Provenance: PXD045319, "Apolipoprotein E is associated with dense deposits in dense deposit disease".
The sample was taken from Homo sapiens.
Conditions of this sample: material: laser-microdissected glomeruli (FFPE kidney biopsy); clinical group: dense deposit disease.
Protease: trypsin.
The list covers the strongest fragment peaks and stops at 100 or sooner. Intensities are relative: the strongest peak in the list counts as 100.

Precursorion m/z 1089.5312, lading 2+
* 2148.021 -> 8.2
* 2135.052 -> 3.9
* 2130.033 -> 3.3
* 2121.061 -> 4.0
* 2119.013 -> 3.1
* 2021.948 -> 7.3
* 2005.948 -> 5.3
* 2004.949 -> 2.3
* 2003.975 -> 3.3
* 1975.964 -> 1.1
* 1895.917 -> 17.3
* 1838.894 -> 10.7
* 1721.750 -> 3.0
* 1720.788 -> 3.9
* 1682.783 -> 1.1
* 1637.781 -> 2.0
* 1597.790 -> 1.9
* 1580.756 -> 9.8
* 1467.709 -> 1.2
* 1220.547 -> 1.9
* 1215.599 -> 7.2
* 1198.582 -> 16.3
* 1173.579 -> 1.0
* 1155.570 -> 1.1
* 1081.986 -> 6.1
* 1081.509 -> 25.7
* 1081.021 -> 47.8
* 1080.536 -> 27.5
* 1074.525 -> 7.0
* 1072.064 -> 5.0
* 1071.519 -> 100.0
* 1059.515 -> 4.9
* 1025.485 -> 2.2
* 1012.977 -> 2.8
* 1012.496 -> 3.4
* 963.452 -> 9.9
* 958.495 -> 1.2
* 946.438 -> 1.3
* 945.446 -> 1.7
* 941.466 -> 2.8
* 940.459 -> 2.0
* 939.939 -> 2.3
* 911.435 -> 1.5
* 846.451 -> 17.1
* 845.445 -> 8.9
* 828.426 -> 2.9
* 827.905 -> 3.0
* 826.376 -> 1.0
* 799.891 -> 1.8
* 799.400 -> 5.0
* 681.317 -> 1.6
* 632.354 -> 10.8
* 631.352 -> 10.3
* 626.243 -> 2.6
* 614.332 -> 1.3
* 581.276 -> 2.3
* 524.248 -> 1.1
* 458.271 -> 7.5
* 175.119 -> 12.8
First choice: GPQGPSGP(ox)P(ox)GVP(ox)GSP(ox)GSSRP(ox)GLR
Probability correct: 0.75
Observed mass: 2177.048 Da
Labelled peaks:
175.119  y1
458.271  y4
845.445  y8
958.495  y9
1215.599  y12
1597.790  y16
799.400  y16^2
827.905  y17^2
1838.894  y19
1895.917  y20
1012.496  y21^2
2121.061  y22
524.248  b6
581.276  b7
963.452  b11
1220.547  b14
1720.788  b19
2003.975  b22
828.426  y8-NH3
941.466  y9-NH3
1198.582  y12-NH3
1467.709  y15-NH3
1580.756  y16-NH3
1637.781  y17-NH3
911.435  y19-NH3^2
939.939  y20-NH3^2
2005.948  y21-H2O
945.446  b11-H2O
946.438  b11-NH3
1080.536  precursor-H2O^2
1081.021  precursor-NH3^2